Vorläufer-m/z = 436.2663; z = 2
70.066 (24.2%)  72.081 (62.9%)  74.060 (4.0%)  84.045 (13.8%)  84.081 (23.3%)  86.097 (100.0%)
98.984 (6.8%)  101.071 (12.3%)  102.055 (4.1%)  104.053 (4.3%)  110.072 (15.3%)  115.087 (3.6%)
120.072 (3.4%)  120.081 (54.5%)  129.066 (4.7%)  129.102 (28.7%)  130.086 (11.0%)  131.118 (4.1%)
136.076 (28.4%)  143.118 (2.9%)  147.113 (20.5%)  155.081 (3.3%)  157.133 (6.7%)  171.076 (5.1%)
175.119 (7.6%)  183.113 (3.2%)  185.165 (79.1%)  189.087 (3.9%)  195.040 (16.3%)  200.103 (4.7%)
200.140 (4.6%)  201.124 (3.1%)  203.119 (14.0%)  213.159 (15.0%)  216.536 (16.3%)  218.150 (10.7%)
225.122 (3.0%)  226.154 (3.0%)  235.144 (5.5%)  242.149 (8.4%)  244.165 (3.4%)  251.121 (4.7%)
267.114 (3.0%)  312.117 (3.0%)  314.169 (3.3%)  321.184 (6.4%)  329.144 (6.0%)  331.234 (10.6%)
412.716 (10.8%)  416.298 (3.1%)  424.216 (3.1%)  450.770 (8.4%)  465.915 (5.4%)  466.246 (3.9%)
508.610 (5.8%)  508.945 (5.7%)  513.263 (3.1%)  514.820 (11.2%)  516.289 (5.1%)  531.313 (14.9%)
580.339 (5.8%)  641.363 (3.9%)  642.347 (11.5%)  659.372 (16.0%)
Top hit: VLQAELAK
Confidence: 99%
Formula: C39H70N10O12
Share of listed intensity explained: 59%
Bond coverage: 5 of 7
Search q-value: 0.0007
Protein: G kinase-anchoring protein 1 (Gkap1, Q9JMB0)
Location: 342-349
Observed mass: 870.518 Da
Ions assigned:
70.066 (24.2%)(none)  72.081 (62.9%)(imm(V))  74.060 (4.0%)(none)  84.045 (13.8%)(imm(E-H2O))  84.081 (23.3%)(imm(K-NH3))  86.097 (100.0%)(imm(L/I))
98.984 (6.8%)(none)  101.071 (12.3%)(imm(Q))  102.055 (4.1%)(imm(E))  104.053 (4.3%)(none)  110.072 (15.3%)(none)  115.087 (3.6%)(none)
120.072 (3.4%)(none)  120.081 (54.5%)(none)  129.066 (4.7%)(none)  129.102 (28.7%)(y_1-H2O)  130.086 (11.0%)(y_1-NH3)  131.118 (4.1%)(none)
136.076 (28.4%)(none)  143.118 (2.9%)(none)  147.113 (20.5%)(y_1)  155.081 (3.3%)(none)  157.133 (6.7%)(none)  171.076 (5.1%)(none)
175.119 (7.6%)(none)  183.113 (3.2%)(none)  185.165 (79.1%)(a_2)  189.087 (3.9%)(none)  195.040 (16.3%)(none)  200.103 (4.7%)(int QA)
200.140 (4.6%)(y_2-H2O)  201.124 (3.1%)(y_2-NH3)  203.119 (14.0%)(none)  213.159 (15.0%)(b_2)  216.536 (16.3%)(none)  218.150 (10.7%)(y_2)
225.122 (3.0%)(none)  226.154 (3.0%)(none)  235.144 (5.5%)(none)  242.149 (8.4%)(int LQ)  244.165 (3.4%)(none)  251.121 (4.7%)(none)
267.114 (3.0%)(none)  312.117 (3.0%)(none)  314.169 (3.3%)(int AEL)  321.184 (6.4%)(y_6-H2O++)  329.144 (6.0%)(int QAE)  331.234 (10.6%)(y_3)
412.716 (10.8%)(none)  416.298 (3.1%)(none)  424.216 (3.1%)(none)  450.770 (8.4%)(none)  465.915 (5.4%)(none)  466.246 (3.9%)(none)
508.610 (5.8%)(none)  508.945 (5.7%)(none)  513.263 (3.1%)(none)  514.820 (11.2%)(none)  516.289 (5.1%)(none)  531.313 (14.9%)(y_5)
580.339 (5.8%)(none)  641.363 (3.9%)(y_6-H2O)  642.347 (11.5%)(y_6-NH3)  659.372 (16.0%)(y_6)

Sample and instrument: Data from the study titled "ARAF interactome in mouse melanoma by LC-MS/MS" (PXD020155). Source organism: Mus musculus. Protease for the digest: trypsin. Fragment spectra were generated by HCD and measured on Q Exactive HF-X.